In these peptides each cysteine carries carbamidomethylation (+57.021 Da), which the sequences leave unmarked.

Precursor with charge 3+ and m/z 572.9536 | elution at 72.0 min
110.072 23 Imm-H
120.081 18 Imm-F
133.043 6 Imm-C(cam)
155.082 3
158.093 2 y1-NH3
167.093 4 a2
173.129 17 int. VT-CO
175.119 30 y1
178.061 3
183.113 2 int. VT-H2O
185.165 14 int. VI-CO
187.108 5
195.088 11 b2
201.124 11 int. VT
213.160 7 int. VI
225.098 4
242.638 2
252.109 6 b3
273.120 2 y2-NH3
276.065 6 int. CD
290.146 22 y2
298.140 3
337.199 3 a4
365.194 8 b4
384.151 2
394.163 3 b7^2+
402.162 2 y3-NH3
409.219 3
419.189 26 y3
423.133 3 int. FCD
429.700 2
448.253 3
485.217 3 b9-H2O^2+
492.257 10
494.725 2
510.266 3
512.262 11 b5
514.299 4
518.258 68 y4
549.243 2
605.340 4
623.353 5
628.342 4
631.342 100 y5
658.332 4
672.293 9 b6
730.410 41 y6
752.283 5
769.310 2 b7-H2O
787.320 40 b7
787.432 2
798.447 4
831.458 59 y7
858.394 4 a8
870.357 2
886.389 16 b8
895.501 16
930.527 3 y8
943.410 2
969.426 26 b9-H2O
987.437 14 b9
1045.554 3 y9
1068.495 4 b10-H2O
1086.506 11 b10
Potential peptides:
1) GHGLFCDVTVIVEDR, very high
Mods: only the fixed ones
Intensity explained: 86%
Cleavages seen: 13 of 14
Taxon: Homo sapiens
Order not fixed by the main ion series: G1-H2

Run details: The sample was sourced from Homo sapiens. Sample conditions: strain: U2OS; material: cells; method: Q Exactive HF. The digest was prepared with trypsin. Tandem mass spectra were obtained by HCD.